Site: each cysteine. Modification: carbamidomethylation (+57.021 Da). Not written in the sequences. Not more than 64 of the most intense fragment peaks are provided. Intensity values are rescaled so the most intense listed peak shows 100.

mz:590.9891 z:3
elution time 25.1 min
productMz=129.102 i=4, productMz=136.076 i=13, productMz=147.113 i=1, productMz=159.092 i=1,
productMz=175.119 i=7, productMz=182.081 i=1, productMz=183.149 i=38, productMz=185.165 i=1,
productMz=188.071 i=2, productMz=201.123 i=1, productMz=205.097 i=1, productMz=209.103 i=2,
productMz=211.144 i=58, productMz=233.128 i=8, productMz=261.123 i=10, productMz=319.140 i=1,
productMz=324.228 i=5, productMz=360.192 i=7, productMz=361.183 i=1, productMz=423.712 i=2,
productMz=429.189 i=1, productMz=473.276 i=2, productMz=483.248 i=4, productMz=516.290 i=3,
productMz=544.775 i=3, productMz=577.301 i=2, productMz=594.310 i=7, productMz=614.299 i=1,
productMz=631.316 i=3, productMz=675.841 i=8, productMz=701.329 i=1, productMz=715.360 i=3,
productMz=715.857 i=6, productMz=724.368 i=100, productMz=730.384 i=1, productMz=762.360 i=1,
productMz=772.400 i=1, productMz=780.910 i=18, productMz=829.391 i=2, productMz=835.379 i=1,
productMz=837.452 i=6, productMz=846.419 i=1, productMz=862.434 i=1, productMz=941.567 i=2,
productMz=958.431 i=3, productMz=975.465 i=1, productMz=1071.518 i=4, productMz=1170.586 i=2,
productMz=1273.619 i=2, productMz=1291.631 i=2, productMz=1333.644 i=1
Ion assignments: y1 +R (175.12), y3 +GE (361.18), y7 (846.42), y7(2+) (423.71), y8 +E (975.47), y9(2+) +I (544.78), y10(2+) +V (594.31), y11(2+) +Y (675.84), y12(2+) +P (724.37), y12(3+) (483.25), y13(2+) +I (780.91), y14(2+) +L (837.45), b2 +PL (211.14), b3 +I (324.23), y5-17 (614.30), y6-17 (701.33), y7-17 (829.39), y8-17 (958.43), y9-17 (1071.52), y10-17 (1170.59), y11-17 (1333.64), y12-18(2+) (715.36), y12-17(2+) (715.86), y13-17(2+) (772.40), a2 (183.15), int PY-28 (233.13), int PY (261.12), int PYV (360.19), int IPYV (473.28), immonium Y (136.08)
Top candidate: PLIPYVIEQSNRGER 99%
Precursor error: +1.7 ppm; Matched intensity: 90%; Backbone bonds with an ion: 10 of 14; Observed mass: 1769.945 Da

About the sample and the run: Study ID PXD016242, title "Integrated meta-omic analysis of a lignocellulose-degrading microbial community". Experimental condition: organism: SEM1b microbial consortium (Ruminiclostridium thermocellum, Coprothermobacter proteolyticus, Methanothermobacter thermautotrophicus and others); material: cells from culture; medium: spruce cellulose medium; time: 13 h. Proteins were subjected to digestion with trypsin. Acquired on Q Exactive with HCD.